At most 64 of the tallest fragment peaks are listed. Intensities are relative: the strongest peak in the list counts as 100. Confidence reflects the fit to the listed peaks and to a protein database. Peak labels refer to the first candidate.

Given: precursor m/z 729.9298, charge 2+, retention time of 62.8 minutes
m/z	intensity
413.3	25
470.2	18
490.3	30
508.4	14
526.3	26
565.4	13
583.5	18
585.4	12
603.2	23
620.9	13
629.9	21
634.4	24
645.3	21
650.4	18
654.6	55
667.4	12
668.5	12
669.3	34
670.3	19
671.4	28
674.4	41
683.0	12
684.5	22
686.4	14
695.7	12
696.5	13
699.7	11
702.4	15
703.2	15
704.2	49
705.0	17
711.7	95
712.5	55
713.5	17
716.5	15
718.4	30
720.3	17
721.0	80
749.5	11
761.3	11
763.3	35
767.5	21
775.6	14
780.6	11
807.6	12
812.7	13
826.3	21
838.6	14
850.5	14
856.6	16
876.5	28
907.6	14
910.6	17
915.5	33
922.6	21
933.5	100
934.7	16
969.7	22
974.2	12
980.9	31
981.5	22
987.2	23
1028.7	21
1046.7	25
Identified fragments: y4 at 490.3; y6 +AL at 674.4; y7 +T at 775.6; y8 +T at 876.5; y9 +G at 933.5; y10 +L at 1046.7; y12²⁺ +LV at 629.9; y13²⁺ +I at 686.4; b4 at 413.3; b5 +L at 526.3; b6 +G at 583.5; b7 +T at 684.5; b9 +TA at 856.6; b10 +L at 969.7; y5-H2O at 585.4; b5-H2O at 508.4; b6-H2O at 565.4; b8-H2O at 767.5; b9-H2O at 838.6; p-H2O²⁺ at 721.0; y9 iso1 at 934.7
Sequence: SILVLGTTALDTVR - 99%
Modified residues: none
Precursor mass error: -0.2 ppm
Bond coverage: 9 of 13
Precursor neutral mass: 1457.845 Da
Order not shown by the fragments: L3-V4, D11-R14

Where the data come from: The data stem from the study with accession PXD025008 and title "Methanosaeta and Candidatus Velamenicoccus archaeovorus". Experimental condition: run type: fraction series; organism: Methanosaeta and Candidatus Velamenicoccus archaeovorus (enrichment culture); material: cells; medium: methanogenic medium with limonene as carbon source; fraction: gel slice 01. The sample was digested using trypsin. Instrument: LTQ Orbitrap Velos; fragmentation: CID. Fragment tolerance: 0.5 m/z.